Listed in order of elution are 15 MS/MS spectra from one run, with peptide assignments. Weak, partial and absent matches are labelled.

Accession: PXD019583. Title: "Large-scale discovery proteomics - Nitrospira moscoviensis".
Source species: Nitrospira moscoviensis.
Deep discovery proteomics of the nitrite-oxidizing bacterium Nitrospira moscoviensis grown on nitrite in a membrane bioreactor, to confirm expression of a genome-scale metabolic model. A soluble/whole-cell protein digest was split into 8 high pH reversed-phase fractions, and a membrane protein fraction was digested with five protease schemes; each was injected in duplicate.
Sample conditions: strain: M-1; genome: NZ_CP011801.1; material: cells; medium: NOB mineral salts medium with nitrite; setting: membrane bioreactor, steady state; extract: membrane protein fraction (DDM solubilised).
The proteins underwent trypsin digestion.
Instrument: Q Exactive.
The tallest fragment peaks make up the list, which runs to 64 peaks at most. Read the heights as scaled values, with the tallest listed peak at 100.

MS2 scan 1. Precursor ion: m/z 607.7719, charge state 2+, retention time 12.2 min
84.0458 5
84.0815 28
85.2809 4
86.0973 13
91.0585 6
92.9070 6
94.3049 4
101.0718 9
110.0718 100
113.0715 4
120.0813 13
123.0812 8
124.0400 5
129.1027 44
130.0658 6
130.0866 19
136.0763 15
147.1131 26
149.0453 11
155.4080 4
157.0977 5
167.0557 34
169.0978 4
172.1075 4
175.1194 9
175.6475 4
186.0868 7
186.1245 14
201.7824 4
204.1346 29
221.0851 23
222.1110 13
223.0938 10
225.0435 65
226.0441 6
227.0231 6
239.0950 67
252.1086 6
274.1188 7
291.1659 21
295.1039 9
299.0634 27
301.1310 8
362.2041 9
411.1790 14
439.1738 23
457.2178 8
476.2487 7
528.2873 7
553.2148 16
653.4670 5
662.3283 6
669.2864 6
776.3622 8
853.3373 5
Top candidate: D(-18.01)GFHNWNASGK (85%); else none of these (15%)
Error: +2.3 ppm | Protein match: Putative Vitamin B12 transporter BtuB (NITMOv2_1830, A0A0K2GBC1) | Species: Nitrospira moscoviensis
Fragment matches:
147.1131,y1
204.1346,y2
291.1659,y3
362.2041,y4
476.2487,y5
662.3283,y6
776.3622,y7
457.2178,y8^2
439.1738,b4
553.2148,b5
853.3373,b7
129.1027,y1-18
130.0866,y1-17
186.1245,y2-18
274.1188,a3
411.1790,a4
84.0815,Imm-K-17
110.0718,Imm-H
120.0813,Imm-F

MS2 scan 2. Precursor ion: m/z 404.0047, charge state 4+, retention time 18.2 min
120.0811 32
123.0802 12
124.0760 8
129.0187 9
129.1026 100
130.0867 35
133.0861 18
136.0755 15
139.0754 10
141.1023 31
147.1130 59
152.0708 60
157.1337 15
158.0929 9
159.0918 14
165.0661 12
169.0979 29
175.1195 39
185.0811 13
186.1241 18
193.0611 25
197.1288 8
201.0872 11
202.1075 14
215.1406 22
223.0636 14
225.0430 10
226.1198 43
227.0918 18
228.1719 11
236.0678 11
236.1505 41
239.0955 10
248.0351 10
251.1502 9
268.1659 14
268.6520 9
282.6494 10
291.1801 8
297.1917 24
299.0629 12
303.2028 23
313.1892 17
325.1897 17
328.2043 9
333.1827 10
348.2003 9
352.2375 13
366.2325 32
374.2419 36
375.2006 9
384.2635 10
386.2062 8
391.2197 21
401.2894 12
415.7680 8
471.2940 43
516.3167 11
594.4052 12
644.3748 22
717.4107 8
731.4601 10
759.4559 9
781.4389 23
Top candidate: (+57.02)-VKVPIHVVGGVPAGVK (55%); else VK(+57.02)VPIHVVGGVPAGVK (15%); else none of these (30%)
Fragment matches, assuming the first:
147.1130,y1
303.2028,y3
374.2419,y4
471.2940,y5
236.1505,y5^2
384.2635,b3
594.4052,b5
731.4601,b6
366.2325,b6^2
415.7680,b7^2
130.0867,y1-17
228.1719,y2-18
268.1659,b2-17
129.1026,a1
226.1198,int. PAG
313.1892,int. VVGG
325.1897,int. GVPA

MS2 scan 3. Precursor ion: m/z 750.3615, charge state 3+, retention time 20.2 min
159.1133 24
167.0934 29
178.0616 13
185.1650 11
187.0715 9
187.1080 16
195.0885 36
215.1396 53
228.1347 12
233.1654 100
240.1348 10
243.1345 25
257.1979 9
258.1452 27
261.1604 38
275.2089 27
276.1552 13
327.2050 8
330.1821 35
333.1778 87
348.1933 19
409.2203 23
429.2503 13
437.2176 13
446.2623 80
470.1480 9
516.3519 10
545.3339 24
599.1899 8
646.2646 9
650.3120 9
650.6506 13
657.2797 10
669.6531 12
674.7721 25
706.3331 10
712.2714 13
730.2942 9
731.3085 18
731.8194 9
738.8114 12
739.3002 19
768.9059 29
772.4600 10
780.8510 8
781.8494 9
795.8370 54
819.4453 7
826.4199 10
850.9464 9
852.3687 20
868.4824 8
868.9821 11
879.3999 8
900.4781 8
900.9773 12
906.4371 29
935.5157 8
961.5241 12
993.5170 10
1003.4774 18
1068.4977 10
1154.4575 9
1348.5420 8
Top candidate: IEGHC(+57.02)DERGTSAYNLVLGEK via the M+1 peak (99%)
Protein match: Peptidoglycan-associated protein (pal, A0A0K2GHI3) | Species: Nitrospira moscoviensis
Fragment matches:
276.1552,y2
333.1778,y3
167.0934,y3^2
446.2623,y4
545.3339,y5
772.4600,y7
935.5157,y8
768.9059,y14^2
826.4199,y15^2
906.4371,y16^2
650.3120,y17^3
1003.4774,y18^2
243.1345,b2
437.2176,b4
712.2714,b6
657.2797,b12^2
738.8114,b13^2
795.8370,b14^2
852.3687,b15^2
258.1452,y2-18
730.2942,b13-17^2
215.1396,a2
409.2203,a4
187.0715,int. EG
195.0885,int. GH
228.1347,int. NL
327.2050,int. NLV
470.1480,int. GHC(+57.02)D
650.6506,y17^3 isotope

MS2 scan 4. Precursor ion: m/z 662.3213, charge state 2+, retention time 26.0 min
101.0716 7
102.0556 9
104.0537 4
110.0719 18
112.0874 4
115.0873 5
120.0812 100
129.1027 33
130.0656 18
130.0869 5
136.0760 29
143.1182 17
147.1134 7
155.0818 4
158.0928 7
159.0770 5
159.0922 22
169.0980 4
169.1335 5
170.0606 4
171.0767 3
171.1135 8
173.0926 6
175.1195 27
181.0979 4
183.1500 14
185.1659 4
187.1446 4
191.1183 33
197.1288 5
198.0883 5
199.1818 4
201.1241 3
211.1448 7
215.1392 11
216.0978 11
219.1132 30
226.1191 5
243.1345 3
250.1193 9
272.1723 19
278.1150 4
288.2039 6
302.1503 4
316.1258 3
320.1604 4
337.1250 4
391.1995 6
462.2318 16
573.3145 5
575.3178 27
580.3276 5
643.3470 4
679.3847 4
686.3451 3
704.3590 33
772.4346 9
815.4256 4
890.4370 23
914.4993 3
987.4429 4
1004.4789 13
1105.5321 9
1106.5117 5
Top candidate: FATNWELS(+27.99)TAR (50%); else FATNWELST(+27.99)AR (40%)
Protein match: OmpA-like domain-containing protein (NITMOv2_2507, A0A0K2GD97) | Species: Nitrospira moscoviensis
Fragment matches, assuming the first:
175.1195,y1
462.2318,y4
575.3178,y5
704.3590,y6
890.4370,y7
1004.4789,y8
1105.5321,y9
219.1132,b2
320.1604,b3
158.0928,y1-17
686.3451,y6-18
987.4429,y8-17
302.1503,b3-18
191.1183,a2
155.0818,int. AT-18
173.0926,int. AT
198.0883,int. TN-18
215.1392,int. EL-28
216.0978,int. TN
243.1345,int. EL
102.0556,Imm-E
112.0874,Imm-R-17
120.0812,Imm-F
159.0922,Imm-W

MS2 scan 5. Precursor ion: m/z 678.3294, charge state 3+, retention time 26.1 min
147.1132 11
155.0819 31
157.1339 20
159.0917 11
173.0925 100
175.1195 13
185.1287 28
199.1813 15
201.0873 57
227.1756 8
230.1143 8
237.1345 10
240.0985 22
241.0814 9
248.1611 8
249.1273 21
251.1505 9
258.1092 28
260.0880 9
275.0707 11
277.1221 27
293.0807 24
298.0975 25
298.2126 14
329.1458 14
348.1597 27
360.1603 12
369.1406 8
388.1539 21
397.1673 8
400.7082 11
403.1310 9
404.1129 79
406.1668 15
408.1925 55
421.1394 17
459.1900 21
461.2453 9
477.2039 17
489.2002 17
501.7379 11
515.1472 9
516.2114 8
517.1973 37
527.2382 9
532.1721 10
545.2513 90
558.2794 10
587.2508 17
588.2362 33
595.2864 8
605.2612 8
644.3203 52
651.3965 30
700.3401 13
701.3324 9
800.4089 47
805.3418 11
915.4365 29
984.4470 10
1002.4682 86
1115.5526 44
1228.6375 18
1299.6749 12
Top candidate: AEQEM(+31.99)LALLSDGVVHC(+57.02)TK (85%); else none of these (15%)
Error: +2.9 ppm | Protein match: Bacterioferritin (bfrB, A0A0K2G8K8) | Species: Nitrospira moscoviensis
Fragment matches:
147.1132,y1
248.1611,y2
408.1925,y3
545.2513,y4
644.3203,y5
800.4089,y7
400.7082,y7^2
915.4365,y8
1002.4682,y9
501.7379,y9^2
1115.5526,y10
558.2794,y10^2
1228.6375,y11
1299.6749,y12
201.0873,b2
329.1458,b3
805.3418,b7
527.2382,y4-18
173.0925,a2
157.1339,int. LA-28
185.1287,int. LA
199.1813,int. LL-28
227.1756,int. LL
230.1143,int. EQ-28
237.1345,int. VH
240.0985,int. EQ-18
249.1273,int. M(+31.99)L-28
258.1092,int. EQ
260.0880,int. SDG
275.0707,int. EM(+31.99)-18
277.1221,int. M(+31.99)L
293.0807,int. EM(+31.99)
298.0975,int. HC(+57.02)
298.2126,int. LAL
348.1597,int. M(+31.99)LA
388.1539,int. EM(+31.99)L-18
397.1673,int. VHC(+57.02)
403.1310,int. QEM(+31.99)-18
406.1668,int. EM(+31.99)L
421.1394,int. QEM(+31.99)
461.2453,int. M(+31.99)LAL
477.2039,int. EM(+31.99)LA

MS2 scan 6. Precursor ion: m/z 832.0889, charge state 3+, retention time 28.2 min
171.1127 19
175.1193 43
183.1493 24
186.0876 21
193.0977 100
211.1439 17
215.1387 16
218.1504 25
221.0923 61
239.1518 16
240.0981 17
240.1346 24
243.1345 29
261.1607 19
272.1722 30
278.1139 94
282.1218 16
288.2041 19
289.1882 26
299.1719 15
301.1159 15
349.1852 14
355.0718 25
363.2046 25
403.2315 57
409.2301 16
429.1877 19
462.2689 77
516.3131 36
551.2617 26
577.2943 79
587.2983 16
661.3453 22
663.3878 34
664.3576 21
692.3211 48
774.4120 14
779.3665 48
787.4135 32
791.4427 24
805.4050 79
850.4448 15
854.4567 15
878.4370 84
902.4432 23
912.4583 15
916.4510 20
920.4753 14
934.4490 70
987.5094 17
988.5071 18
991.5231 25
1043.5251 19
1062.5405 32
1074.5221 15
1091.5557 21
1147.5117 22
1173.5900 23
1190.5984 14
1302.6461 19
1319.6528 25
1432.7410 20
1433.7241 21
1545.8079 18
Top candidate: GYGLQSGHFLLEQKEIDDISSR via the M+2 peak (99%)
Protein match: Putative TonB-dependent siderophore receptor (NITMOv2_3447, A0A0K2GG49) | Species: Nitrospira moscoviensis
Fragment matches:
175.1193,y1
349.1852,y3
462.2689,y4
577.2943,y5
692.3211,y6
805.4050,y7
934.4490,y8
1062.5405,y9
1190.5984,y10
1319.6528,y11
1432.7410,y12
1545.8079,y13
987.5094,y17^2
221.0923,b2
278.1139,b3
1173.5900,b11
587.2983,b11^2
1302.6461,b12
916.4510,y8-18
193.0977,a2
171.1127,int. GL
215.1387,int. LE-28
243.1345,int. LE
261.1607,int. FL
282.1218,int. SGH
299.1719,int. GLQ
429.1877,int. SGHF

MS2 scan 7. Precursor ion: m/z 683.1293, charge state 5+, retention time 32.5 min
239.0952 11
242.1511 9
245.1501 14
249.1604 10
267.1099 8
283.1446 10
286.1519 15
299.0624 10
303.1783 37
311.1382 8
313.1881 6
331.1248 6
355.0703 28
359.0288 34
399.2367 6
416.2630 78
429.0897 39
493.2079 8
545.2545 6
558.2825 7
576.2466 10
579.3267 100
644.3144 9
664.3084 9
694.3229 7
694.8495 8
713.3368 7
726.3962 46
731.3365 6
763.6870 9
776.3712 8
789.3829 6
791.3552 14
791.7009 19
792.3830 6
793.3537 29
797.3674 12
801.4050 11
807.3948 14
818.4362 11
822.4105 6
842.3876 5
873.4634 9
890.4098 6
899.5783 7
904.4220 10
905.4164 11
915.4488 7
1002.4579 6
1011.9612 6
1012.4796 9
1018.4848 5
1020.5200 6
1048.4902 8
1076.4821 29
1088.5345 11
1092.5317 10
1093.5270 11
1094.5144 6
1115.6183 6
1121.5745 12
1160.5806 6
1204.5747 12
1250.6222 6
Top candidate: TGFSRDEPWKM(+15.99)TGSSLPEHETFFFYLQR via the M+2 peak (99%)
Fragment matches:
303.1783,y2
416.2630,y3
579.3267,y4
726.3962,y5
873.4634,y6
1020.5200,y7
1121.5745,y8
1250.6222,y9
807.3948,y12^2
664.3084,b6
793.3537,b7
890.4098,b8
1076.4821,b9
1204.5747,b10
842.3876,b15^2
1011.9612,b18^2
763.6870,b20^3
797.3674,b21^3
286.1519,y2-17
399.2367,y3-17
1094.5144,y18-18^2
1048.4902,a9
242.1511,int. LQ
267.1099,int. EH
283.1446,int. FY-28
311.1382,int. FY
493.2079,int. PEHE

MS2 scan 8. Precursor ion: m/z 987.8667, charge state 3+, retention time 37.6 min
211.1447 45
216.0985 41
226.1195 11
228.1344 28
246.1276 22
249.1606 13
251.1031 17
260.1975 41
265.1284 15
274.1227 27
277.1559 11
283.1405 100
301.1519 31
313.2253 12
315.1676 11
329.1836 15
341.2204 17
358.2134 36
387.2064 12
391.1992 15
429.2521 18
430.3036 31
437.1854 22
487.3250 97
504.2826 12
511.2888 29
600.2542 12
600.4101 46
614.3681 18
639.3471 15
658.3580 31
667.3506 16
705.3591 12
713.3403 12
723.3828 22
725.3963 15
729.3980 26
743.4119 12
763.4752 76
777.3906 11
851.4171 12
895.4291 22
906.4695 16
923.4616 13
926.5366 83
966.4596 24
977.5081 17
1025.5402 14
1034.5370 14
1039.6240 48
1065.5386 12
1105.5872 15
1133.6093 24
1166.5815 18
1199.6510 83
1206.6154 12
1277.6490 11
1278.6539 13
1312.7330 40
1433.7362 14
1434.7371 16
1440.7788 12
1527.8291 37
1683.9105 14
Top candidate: DGKPLFAGKEYAGVSQLC(+57.02)LYYIGGILK via the M+1 peak (99%)
Protein match: Glutamine synthetase (glnA, A0A0K2G9R8) | Species: Nitrospira moscoviensis
Fragment matches:
260.1975,y2
430.3036,y4
487.3250,y5
600.4101,y6
763.4752,y7
926.5366,y8
1039.6240,y9
1199.6510,y10
1312.7330,y11
1440.7788,y12
1527.8291,y13
1683.9105,y15
301.1519,b3
511.2888,b5
658.3580,b6
729.3980,b7
1206.6154,b11
1277.6490,b12
1433.7362,b14
283.1405,b3-18
1025.5402,b10-18
211.1447,int. PL
216.0985,int. SQ
228.1344,int. AGV
246.1276,int. LC(+57.02)-28
249.1606,int. LY-28
274.1227,int. LC(+57.02)
277.1559,int. LY
315.1676,int. GKE
329.1836,int. SQL
341.2204,int. IGGI
358.2134,int. PLF
387.2064,int. LC(+57.02)L
391.1992,int. YAGV
429.2521,int. PLFA
437.1854,int. C(+57.02)LY
600.2542,int. C(+57.02)LYY
614.3681,int. PLFAGK
1278.6539,b12 isotope
1434.7371,b14 isotope

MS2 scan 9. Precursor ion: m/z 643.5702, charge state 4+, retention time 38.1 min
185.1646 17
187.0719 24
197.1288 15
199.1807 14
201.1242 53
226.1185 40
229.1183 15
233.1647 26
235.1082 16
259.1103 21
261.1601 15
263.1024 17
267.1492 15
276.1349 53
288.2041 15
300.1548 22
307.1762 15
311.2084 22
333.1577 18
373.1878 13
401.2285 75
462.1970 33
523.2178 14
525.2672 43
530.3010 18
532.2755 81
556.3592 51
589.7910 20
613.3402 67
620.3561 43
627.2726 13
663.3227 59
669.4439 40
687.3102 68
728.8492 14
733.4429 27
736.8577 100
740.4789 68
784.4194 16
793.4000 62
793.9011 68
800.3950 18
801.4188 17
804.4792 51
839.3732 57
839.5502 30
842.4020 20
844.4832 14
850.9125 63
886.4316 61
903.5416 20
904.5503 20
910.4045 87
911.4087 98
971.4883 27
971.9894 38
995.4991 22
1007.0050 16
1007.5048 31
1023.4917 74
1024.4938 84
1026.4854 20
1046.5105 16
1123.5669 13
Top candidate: FQGEPAGLADIFFDFDRYH(+57.02)IR (65%); else none of these (35%)
Fragment matches:
288.2041,y2
401.2285,y5^2
532.2755,y7^2
589.7910,y8^2
663.3227,y9^2
736.8577,y10^2
793.4000,y11^2
850.9125,y12^2
886.4316,y13^2
971.4883,y15^2
1007.0050,y16^2
276.1349,b2
333.1577,b3
462.1970,b4
687.3102,b7
800.3950,b8
784.4194,y5-17
1046.5105,y7-17
842.4020,y12-17^2
259.1103,b2-17
226.1185,int. PAG
300.1548,int. LAD
525.2672,int. PAGLAD
793.9011,y11^2 isotope
971.9894,y15^2 isotope
1007.5048,y16^2 isotope

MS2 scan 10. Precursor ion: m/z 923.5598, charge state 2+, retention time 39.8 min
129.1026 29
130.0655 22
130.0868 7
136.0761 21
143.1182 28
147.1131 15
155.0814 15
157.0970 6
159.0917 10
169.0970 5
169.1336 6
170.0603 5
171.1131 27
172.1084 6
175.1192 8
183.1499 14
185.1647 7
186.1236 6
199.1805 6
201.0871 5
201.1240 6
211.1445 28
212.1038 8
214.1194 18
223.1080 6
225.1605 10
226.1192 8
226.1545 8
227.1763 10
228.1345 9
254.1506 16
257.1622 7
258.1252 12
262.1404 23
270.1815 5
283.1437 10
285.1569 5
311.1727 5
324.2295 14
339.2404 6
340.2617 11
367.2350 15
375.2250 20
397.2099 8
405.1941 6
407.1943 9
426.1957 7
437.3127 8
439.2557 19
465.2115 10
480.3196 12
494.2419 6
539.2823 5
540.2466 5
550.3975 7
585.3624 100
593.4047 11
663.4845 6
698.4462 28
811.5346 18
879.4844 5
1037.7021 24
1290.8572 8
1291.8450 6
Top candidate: GLVGGN(+0.98)GPGVIILLPLIDK (95%)
Error: +4.1 ppm | Protein match: Protein QmcA (NITMOv2_0375, A0A0K2G754) | Species: Nitrospira moscoviensis
Fragment matches:
147.1131,y1
262.1404,y2
375.2250,y3
585.3624,y5
698.4462,y6
811.5346,y7
1037.7021,y9
171.1131,b2
270.1815,b3
129.1026,y1-18
130.0868,y1-17
143.1182,a2
212.1038,int. GPG
214.1194,int. VGG
254.1506,int. PGV
311.1727,int. GPGV
324.2295,int. LLP
340.2617,int. IIL
367.2350,int. PGVI
437.3127,int. ILLP
439.2557,int. PLID
480.3196,int. PGVII
593.4047,int. PGVIIL

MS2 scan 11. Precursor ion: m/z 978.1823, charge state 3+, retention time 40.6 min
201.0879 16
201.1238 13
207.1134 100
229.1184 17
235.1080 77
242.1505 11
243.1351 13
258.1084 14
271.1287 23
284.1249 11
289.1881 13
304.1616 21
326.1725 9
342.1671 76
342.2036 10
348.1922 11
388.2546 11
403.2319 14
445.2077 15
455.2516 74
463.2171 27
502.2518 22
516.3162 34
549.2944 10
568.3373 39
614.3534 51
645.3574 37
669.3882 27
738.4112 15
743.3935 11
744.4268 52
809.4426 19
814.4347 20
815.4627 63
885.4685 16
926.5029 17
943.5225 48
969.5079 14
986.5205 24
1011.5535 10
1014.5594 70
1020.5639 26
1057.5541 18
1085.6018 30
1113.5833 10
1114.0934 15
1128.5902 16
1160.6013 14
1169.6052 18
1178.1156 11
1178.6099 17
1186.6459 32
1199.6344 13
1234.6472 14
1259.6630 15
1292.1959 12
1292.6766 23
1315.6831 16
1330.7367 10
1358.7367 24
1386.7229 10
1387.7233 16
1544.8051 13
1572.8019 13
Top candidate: SFLDLEADLRVVGEAETAAQAVELVER via the M+2 peak (99%)
Protein match: Transcriptional regulatory protein DevR (DosR) (devR, A0A0K2G7Q0) | Species: Nitrospira moscoviensis
Fragment matches:
304.1616,y2
403.2319,y3
516.3162,y4
645.3574,y5
744.4268,y6
815.4627,y7
943.5225,y8
1014.5594,y9
1085.6018,y10
1186.6459,y11
1315.6831,y12
1386.7229,y13
1572.8019,y15
1020.5639,y19^2
1113.5833,y21^2
1178.1156,y22^2
1234.6472,y23^2
235.1080,b2
348.1922,b3
463.2171,b4
1160.6013,b10
1259.6630,b11
1358.7367,b12
1544.8051,b14
926.5029,y8-17
1169.6052,y11-17
1011.5535,y19-18^2
445.2077,b4-18
207.1134,a2
1330.7367,a12
201.0879,int. EA
201.1238,int. LD-28
229.1184,int. LD
243.1351,int. LE
258.1084,int. GEA
342.2036,int. LDL
1114.0934,y21^2 isotope
1178.6099,y22^2 isotope
1387.7233,y13 isotope

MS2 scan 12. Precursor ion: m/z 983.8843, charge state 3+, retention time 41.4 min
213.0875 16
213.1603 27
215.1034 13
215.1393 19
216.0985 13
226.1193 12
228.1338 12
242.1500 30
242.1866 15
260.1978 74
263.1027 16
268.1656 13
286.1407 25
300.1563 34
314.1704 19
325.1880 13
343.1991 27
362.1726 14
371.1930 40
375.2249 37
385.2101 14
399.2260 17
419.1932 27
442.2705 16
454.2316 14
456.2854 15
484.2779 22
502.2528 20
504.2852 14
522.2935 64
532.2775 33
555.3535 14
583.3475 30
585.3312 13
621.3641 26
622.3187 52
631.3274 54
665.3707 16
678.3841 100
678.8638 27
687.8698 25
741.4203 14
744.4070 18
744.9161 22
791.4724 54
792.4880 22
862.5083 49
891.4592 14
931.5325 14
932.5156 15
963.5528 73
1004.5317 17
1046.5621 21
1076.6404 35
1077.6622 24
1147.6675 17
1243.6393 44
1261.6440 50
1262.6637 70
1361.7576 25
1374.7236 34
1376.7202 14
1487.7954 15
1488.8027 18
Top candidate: ALGEIVKGYDNTILVVDAITALGVFDIK via the M+2 peak (99%)
Protein match: Serine-glyoxylate transaminase (sgaA, A0A0K2GGS4) | Species: Nitrospira moscoviensis
Fragment matches:
260.1978,y2
375.2249,y3
522.2935,y4
621.3641,y5
678.3841,y6
791.4724,y7
862.5083,y8
963.5528,y9
1076.6404,y10
1147.6675,y11
1361.7576,y13
242.1500,b3
371.1930,b4
484.2779,b5
583.3475,b6
931.5325,b9
1046.5621,b10
1261.6440,b12
631.3274,b12^2
1374.7236,b13
687.8698,b13^2
1487.7954,b14
744.4070,b14^2
242.1866,y2-18
504.2852,y4-18
1243.6393,b12-18
622.3187,b12-18^2
678.8638,b13-18^2
343.1991,a4
456.2854,a5
555.3535,a6
213.1603,int. IV
215.1034,int. VD
215.1393,int. TI
216.0985,int. NT
263.1027,int. FD
286.1407,int. VDA
300.1563,int. LGE
314.1704,int. VVD
362.1726,int. VFD
385.2101,int. VVDA
399.2260,int. GEIV
419.1932,int. GVFD
442.2705,int. NTIL
1488.8027,b14 isotope

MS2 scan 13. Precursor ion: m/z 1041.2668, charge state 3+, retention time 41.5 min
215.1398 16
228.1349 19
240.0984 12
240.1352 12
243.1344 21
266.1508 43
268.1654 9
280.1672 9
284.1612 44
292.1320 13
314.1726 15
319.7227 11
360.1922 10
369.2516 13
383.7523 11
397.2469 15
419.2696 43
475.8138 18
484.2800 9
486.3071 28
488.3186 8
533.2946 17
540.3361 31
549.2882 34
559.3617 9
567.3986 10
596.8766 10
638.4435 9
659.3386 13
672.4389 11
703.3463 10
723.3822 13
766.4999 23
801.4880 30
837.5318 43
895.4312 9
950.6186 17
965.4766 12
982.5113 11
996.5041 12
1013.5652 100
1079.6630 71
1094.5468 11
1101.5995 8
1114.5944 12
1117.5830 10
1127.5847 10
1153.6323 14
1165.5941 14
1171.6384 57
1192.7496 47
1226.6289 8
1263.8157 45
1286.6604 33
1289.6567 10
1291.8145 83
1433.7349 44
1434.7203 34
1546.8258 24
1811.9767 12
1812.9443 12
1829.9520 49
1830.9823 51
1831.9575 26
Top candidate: RLLALAQALELVPSVLFDGTPDELATLVR via the M+1 peak (99%)
Protein match: Probable inorganic carbon transporter subunit DabA (dabA, A0A0K2GK39) | Species: Nitrospira moscoviensis
Fragment matches:
488.3186,y4
559.3617,y5
672.4389,y6
801.4880,y7
1013.5652,y9
1171.6384,y11
1286.6604,y12
1433.7349,y13
1546.8258,y14
1829.9520,y17
567.3986,b5
638.4435,b6
319.7227,b6^2
766.4999,b7
383.7523,b7^2
837.5318,b8
419.2696,b8^2
950.6186,b9
475.8138,b9^2
1079.6630,b10
540.3361,b10^2
1192.7496,b11
596.8766,b11^2
1291.8145,b12
1153.6323,y11-18
1811.9767,y17-18
1812.9443,y17-17
1263.8157,a12
215.1398,int. TL
243.1344,int. LE
266.1508,int. VPS-18
284.1612,int. VPS
314.1726,int. ALE
369.2516,int. LALA
397.2469,int. LVPS
659.3386,int. PSVLFD

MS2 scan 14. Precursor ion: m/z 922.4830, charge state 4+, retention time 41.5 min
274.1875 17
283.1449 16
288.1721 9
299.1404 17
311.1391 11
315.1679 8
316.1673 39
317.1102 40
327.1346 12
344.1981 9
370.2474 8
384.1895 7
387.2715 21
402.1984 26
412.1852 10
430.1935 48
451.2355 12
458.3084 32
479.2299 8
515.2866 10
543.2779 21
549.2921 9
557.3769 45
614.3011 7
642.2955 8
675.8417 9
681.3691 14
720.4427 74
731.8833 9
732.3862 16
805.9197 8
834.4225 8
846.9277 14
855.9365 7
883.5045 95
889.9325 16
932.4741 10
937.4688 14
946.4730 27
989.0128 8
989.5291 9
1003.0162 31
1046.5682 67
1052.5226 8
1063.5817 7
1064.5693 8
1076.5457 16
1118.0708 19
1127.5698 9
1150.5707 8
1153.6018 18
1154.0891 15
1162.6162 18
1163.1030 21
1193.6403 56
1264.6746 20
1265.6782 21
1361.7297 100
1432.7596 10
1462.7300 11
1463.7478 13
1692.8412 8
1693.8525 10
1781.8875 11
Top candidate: DSGGILPGHGGMLDRLDSLLFTAPAFYYYVALVR via the M+2 peak (99%)
Protein match: Phosphatidate cytidylyltransferase (cdsA, A0A0K2GB72) | Species: Nitrospira moscoviensis
Fragment matches:
274.1875,y2
387.2715,y3
458.3084,y4
557.3769,y5
720.4427,y6
883.5045,y7
1046.5682,y8
1193.6403,y9
1264.6746,y10
1361.7297,y11
681.3691,y11^2
1432.7596,y12
317.1102,b4
430.1935,b5
543.2779,b6
889.9325,b18^2
946.4730,b19^2
1003.0162,b20^2
1076.5457,b21^2
370.2474,y3-17
412.1852,b5-18
937.4688,b19-18^2
1118.0708,b22-18^2
1154.0891,b23-17^2
402.1984,a5
515.2866,a6
283.1449,int. FY-28
299.1404,int. YY-28
311.1391,int. FY
315.1679,int. SGGI
316.1673,int. PAF
327.1346,int. YY
479.2299,int. PAFY
642.2955,int. PAFYY
1265.6782,y10 isotope

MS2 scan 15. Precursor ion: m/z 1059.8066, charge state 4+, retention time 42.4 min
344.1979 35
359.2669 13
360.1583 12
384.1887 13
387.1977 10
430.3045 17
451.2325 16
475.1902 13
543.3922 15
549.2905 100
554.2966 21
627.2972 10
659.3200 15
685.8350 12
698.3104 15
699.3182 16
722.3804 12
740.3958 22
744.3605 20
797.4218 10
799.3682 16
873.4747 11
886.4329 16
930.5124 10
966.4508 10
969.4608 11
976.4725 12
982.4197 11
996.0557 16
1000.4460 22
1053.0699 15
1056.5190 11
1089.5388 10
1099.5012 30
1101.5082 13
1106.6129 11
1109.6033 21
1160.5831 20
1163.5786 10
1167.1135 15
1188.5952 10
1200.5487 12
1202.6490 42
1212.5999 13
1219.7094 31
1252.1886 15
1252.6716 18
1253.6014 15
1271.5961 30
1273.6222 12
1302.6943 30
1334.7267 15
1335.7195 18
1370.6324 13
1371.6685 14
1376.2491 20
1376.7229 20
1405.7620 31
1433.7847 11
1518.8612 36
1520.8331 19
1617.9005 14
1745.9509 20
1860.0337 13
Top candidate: AVTPGQSVGGDSSQVLFTVADLDMLQVLADLYERDLALVK via the M+2 peak (98%)
Protein match: Putative Acriflavine resistance protein A (NITMOv2_2411, A0A0K2GCZ0) | Species: Nitrospira moscoviensis
Fragment matches:
359.2669,y3
430.3045,y4
543.3922,y5
1106.6129,y9
1219.7094,y10
1334.7267,y11
1405.7620,y12
1518.8612,y13
1617.9005,y14
1745.9509,y15
1053.0699,y18^2
1109.6033,y19^2
1167.1135,y20^2
1202.6490,y21^2
1252.1886,y22^2
1302.6943,y23^2
1376.2491,y24^2
554.2966,b6
740.3958,b8
797.4218,b9
969.4608,b11
1271.5961,b14
1370.6324,b15
722.3804,b8-18
360.1583,int. LDM
384.1887,int. TPGQ
475.1902,int. DLDM
1335.7195,y11 isotope